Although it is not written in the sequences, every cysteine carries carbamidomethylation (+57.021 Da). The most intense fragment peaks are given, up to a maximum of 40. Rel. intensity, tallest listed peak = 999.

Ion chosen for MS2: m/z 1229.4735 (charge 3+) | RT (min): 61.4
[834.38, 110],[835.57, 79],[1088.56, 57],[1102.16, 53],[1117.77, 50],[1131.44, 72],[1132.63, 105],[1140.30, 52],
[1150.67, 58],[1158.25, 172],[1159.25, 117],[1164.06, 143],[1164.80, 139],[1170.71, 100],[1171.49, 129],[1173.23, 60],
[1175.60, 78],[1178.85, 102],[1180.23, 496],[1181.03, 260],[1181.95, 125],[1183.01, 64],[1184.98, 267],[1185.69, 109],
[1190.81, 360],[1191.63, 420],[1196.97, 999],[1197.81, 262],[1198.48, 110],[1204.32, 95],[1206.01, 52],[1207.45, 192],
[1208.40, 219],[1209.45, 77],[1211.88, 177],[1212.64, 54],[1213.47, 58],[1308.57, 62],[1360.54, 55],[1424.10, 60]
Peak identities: 834.38 y7, 1191.63 b23-H3PO4++, 1196.97 p-H3PO4+++, 1207.45 y10 or b12-NH3, 1308.57 y11
Possible peptides:
1) GPS(ph)SQEDESGGLEDS(ph)PDRGACSTPEM(ox)PQFESVK, outside chance
2) GPSS(ph)QEDESGGLEDS(ph)PDRGACSTPEM(ox)PQFESVK, outside chance
3) GPSSQEDESGGLEDS(ph)PDRGACS(ph)TPEM(ox)PQFESVK, outside chance
4) GPSSQEDES(ph)GGLEDS(ph)PDRGACSTPEM(ox)PQFESVK, outside chance
Precursor neutral mass: 3685.399 Da

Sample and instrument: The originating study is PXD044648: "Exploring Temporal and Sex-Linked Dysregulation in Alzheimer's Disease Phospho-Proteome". Sample organism: Mus musculus. Sample conditions: material: hippocampus; time: 9 months of age; extract: TiO2-enriched phosphopeptides. The digest was prepared with trypsin. Spectra from LTQ Orbitrap Elite, fragmentation method CID. The fragment scans are low resolution (about ±0.5 m/z).